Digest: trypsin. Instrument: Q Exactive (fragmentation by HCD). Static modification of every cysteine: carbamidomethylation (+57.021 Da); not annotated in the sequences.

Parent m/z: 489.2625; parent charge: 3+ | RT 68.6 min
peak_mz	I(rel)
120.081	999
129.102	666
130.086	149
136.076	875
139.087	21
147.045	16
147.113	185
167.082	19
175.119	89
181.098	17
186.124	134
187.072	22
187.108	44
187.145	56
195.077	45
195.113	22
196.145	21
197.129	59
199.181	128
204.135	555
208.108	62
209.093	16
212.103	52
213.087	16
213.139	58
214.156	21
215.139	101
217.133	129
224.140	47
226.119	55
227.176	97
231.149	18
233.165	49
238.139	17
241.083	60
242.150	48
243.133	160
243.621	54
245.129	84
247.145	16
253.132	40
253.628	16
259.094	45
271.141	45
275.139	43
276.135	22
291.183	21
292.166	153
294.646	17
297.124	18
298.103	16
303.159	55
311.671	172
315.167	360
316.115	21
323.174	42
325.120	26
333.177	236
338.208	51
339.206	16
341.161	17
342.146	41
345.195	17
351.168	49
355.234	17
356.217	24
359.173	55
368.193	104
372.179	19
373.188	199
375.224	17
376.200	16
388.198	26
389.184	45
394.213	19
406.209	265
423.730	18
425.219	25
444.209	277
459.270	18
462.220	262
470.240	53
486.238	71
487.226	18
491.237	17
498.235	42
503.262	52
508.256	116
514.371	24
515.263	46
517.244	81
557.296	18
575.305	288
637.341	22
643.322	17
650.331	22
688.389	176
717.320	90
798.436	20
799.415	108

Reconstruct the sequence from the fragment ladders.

A precursor at m/z 489.2625 with charge 3+ means a neutral mass of 1464.766 Da.

Start at 19.018 (water plus a proton) and follow the y series from the C-terminus:
y1 147.113: +128.095 = K
y2 204.135: +57.022 = G
y3 333.177: +129.042 = E
y4 462.220: +129.043 = E
y5 575.305: +113.085 = L/I
y6 688.389: +113.084 = L/I
From: last y ion; to: whole peptide (MH+); difference: 777.38 = an unresolved gap

b series | from N-terminus | start H+ (1.007):
b2 292.166: +291.159 = a gap that may be K + Y (this step gives no order)
b3 406.209: +114.043 = N
b4 503.262: +97.053 = P
b5 650.331: +147.069 = F

From b 650.331, y 688.389 and the neutral mass: 128.06 = Q

Result: [291.159]NPFQLLEEGK, incomplete where a mass is shown. L is written for L/I.

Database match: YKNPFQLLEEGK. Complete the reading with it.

YK accounts for the 291.159 gap (calc. 291.158).
The whole peptide comes to 1464.761 Da, against 1464.766 measured.

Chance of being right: 0.99
Assignments: 120.08 imm F, 129.10 y1-H2O, 130.09 y1-NH3, 136.08 imm Y, 147.11 y1, 186.12 y2-H2O, 187.07 internal EG, 187.11 y2-NH3, 199.18 internal LL-CO, 204.14 y2, 212.10 internal NP, 214.16 internal QL-CO, 215.14 internal LE-CO, 217.13 internal PF-CO, 227.18 internal LL, 241.08 internal EE-H2O, 242.15 internal QL, 243.13 internal LE, 243.62 b4-NH3 2+, 245.13 internal PF, 259.09 internal EE, 275.14 b2-NH3, 276.14 internal FQ, 292.17 b2, 298.10 internal EEG-H2O, 315.17 y3-H2O, 316.12 internal EEG, 333.18 y3, 338.21 internal LLE-H2O, 355.23 internal QLL, 356.22 internal LLE, 359.17 internal NPF, 372.18 internal LEE, 373.19 internal PFQ, 388.20 b3-H2O, 389.18 b3-NH3, 406.21 b3, 444.21 y4-H2O, 462.22 y4, 486.24 b4-NH3, 503.26 b4, 557.30 y5-H2O, 575.31 y5, 650.33 b5, 688.39 y6, 798.44 y7-H2O, 799.42 y7-NH3